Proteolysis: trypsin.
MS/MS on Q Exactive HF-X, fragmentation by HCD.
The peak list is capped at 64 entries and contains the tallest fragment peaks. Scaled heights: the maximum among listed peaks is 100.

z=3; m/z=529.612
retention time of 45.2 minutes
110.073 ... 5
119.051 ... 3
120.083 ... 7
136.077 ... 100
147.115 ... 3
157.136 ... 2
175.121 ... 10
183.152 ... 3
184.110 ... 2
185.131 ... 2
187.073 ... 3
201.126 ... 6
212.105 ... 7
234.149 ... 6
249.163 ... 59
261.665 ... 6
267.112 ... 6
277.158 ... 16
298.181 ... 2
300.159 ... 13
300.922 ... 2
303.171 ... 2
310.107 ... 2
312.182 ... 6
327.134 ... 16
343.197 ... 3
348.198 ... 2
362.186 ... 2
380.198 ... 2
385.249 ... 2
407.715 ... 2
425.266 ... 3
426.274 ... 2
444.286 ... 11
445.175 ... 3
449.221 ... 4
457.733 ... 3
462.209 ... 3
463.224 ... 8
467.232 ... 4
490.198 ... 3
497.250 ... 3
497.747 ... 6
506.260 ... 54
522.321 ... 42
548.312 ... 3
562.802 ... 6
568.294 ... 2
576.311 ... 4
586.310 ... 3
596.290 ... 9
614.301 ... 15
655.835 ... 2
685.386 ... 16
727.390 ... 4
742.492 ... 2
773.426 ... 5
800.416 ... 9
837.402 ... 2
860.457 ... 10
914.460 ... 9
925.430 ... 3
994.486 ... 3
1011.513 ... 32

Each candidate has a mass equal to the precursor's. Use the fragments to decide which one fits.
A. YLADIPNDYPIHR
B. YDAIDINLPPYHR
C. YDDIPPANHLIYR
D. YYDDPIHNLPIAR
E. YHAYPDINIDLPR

A, i.e. YLADIPNDYPIHR.

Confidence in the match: confident, 99%
Assigned peaks:
| m/z | ion |
|---|---|
| 110.073 | imm H |
| 136.077 | imm Y |
| 157.136 | internal LA-CO |
| 175.121 | y1+ |
| 184.110 | internal PN-CO |
| 185.131 | internal LA |
| 187.073 | internal AD |
| 212.105 | internal PN |
| 249.163 | a2+ |
| 261.665 | y4++ |
| 277.158 | b2+ |
| 300.159 | internal LAD |
| 312.182 | y2+ |
| 327.134 | internal PND |
| 343.197 | y5++ |
| 348.198 | b3+ |
| 425.266 | y3+ |
| 449.221 | y7-NH3++ |
| 457.733 | y7++ |
| 463.224 | b4+ |
| 490.198 | internal PNDY |
| 497.250 | y8-H2O++ |
| 497.747 | y8-NH3++ |
| 506.260 | y8++ |
| 522.321 | y4+ |
| 548.312 | a5+ |
| 562.802 | y9++ |
| 576.311 | b5+ |
| 655.835 | y11++ |
| 685.386 | y5+ |
| 800.416 | y6+ |
| 914.460 | y7+ |
| 994.486 | y8-NH3+ |
| 1011.513 | y8+ |